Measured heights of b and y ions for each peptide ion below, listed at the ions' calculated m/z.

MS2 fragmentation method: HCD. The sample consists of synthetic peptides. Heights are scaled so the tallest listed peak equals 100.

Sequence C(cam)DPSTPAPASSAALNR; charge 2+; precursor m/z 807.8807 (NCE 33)
[175.119,16.53] y1, [276.065,20.07] b2, [373.118,8.42] b3
[443.741,10.38] y9++, [527.786,2.70] y11++, [561.197,4.76] b5
[578.309,2.88] y12++, [631.352,2.63] y6, [718.384,4.78] y7
[789.421,4.27] y8, [886.474,40.55] y9, [957.511,7.64] y10
[1054.564,100.00] y11, [1142.478,2.44] b12, [1155.612,5.85] y12
[1242.644,5.32] y13, [1339.696,9.03] y14

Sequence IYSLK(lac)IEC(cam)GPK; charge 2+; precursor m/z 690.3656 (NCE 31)
[147.113,44.75] y1, [244.166,13.17] y2, [277.155,100.00] b2
[301.187,34.96] y3, [339.197,0.43] b5++, [364.187,47.02] b3
[568.786,1.40] b9++, [677.387,7.99] b5, [790.471,1.85] b6
[903.460,1.98] y7

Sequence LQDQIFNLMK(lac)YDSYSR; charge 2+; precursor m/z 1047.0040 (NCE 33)
[175.119,22.20] y1, [242.150,52.10] b2, [262.151,8.55] y2
[357.177,33.42] b3, [425.214,5.98] y3, [485.235,33.59] b4
[512.246,58.45] y4, [598.320,8.19] b5, [627.273,20.84] y5
[790.337,34.84] y6, [859.431,4.11] b7, [990.453,40.11] y7
[990.462,40.11] y15++, [1121.493,66.02] y8, [1234.577,39.45] y9
[1348.620,63.13] y10, [1495.689,100.00] y11, [1608.773,27.91] y12
[1736.831,7.61] y13, [1851.858,15.27] y14

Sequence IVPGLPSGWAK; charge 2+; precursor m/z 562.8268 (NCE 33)
[147.113,11.32] y1, [213.160,12.37] b2, [218.150,4.27] y2
[310.213,2.36] b3, [323.171,5.66] y6++, [404.229,2.58] y3
[456.751,40.72] y9++, [461.251,4.47] y4, [548.283,3.55] y5
[645.336,100.00] y6, [758.420,10.91] y7, [815.441,23.12] y8
[912.494,49.05] y9

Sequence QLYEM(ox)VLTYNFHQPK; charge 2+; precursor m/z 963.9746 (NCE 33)
[147.113,9.44] y1, [242.150,30.13] b2, [244.166,43.97] y2
[372.224,10.62] y3, [405.213,17.66] b3, [509.283,14.73] y4
[534.256,14.25] b4, [656.352,12.70] y5, [770.394,17.42] y6
[933.458,37.04] y7, [1034.505,100.00] y8, [1147.589,66.94] y9
[1246.658,28.22] y10, [1522.736,19.49] y12

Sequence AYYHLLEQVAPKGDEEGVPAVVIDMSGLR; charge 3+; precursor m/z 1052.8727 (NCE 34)
[175.119,10.69] y1, [235.108,3.31] b2, [288.203,2.14] y2
[345.224,1.62] y3, [398.171,0.92] b3, [432.257,1.74] y4
[509.753,1.23] b8++, [535.230,16.39] b4, [563.297,24.66] y5
[579.321,2.45] y11++, [648.314,19.51] b5, [678.324,6.25] y6
[761.398,10.80] b6, [791.408,11.35] y7, [793.404,1.00] b14++
[890.476,16.37] y8, [950.957,1.33] b17++, [985.007,6.23] y19++
[989.545,11.09] y9, [1000.492,1.87] b18++, [1018.499,15.06] b8
[1060.582,7.17] y10, [1117.568,13.55] b9, [1134.071,1.38] b21++
[1134.089,1.38] y22++, [1157.635,100.00] y11, [1188.605,21.04] b10
[1198.610,1.69] y23++, [1256.703,1.85] y12, [1285.658,1.32] b11
[1311.694,2.34] y25++, [1313.725,10.25] y13, [1406.697,1.40] b26++
[1442.767,2.93] y14, [1571.810,3.46] y15, [1686.837,1.38] y16
[1743.858,5.31] y17, [1969.006,3.59] y19

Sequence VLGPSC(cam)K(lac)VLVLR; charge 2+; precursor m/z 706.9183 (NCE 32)
[175.119,48.68] y1, [213.160,32.20] b2, [270.181,11.57] b3
[288.203,37.96] y2, [367.234,1.76] b4, [387.271,31.20] y3
[454.266,1.74] b5, [457.244,1.14] b8++, [500.355,30.62] y4
[523.805,1.55] y8++, [599.424,36.74] y5, [600.842,100.00] y10++
[799.540,27.54] y6, [814.413,3.74] b7, [913.481,4.16] b8
[1026.565,1.67] b9, [1143.655,0.74] y9, [1200.677,24.41] y10